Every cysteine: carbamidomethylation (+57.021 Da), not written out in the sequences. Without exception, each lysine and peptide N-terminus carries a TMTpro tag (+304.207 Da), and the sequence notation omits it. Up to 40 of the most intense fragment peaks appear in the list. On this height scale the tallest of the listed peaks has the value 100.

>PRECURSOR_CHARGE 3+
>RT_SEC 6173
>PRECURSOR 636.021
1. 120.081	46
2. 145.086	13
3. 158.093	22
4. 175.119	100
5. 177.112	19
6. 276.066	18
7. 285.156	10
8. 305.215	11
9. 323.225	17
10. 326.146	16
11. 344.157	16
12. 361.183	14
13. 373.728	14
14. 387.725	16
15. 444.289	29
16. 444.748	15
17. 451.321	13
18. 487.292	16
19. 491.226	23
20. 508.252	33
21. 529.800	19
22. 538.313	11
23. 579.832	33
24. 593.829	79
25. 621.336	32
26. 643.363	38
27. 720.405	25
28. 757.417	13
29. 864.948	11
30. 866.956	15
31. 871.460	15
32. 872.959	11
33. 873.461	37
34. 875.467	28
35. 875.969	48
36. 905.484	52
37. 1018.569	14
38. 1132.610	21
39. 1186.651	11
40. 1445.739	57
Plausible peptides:
1) RPSENLGQVLFGER [0.99]
Molecular formula: C77[13C]7H137N23[15N]2O25 | Backbone bonds with an ion: 10 of 13 | Taxon: Mus musculus | Neutral mass: 1905.041 Da | Order taken from the database: P2-E4, G12-E13
Labelled peaks: y1 175.12, y3 361.18, y4 508.25, y5 621.34, y6 720.41, y8 905.48, y9 1018.57, y10 1132.61, y13 1445.74, b4^2 387.73, b5^2 444.75, b7^2 529.80, b8 1186.65, b8^2 593.83, b9^2 643.36, y1-17 158.09, y3-17 344.16, y4-17 491.23, b4-17 757.42, b5-17 871.46, internal NLG 285.16, immonium F 120.08, cleaved tag 305.22

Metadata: The sample under study is from Mus musculus. Experimental condition: run type: fraction series; material: leukemia cells from xenograft; health: CRLF2-rearranged Ph-like B-cell acute lymphoblastic leukemia; treatment: ruxolitinib in vivo; extract: TiO2 phosphopeptide enrichment; mixed channels: ruxolitinib 0, 3, 7, 28, 56 days in two xenograft models; fraction: 13. The sample was digested using trypsin. Instrument: Q Exactive HF; fragmentation: HCD.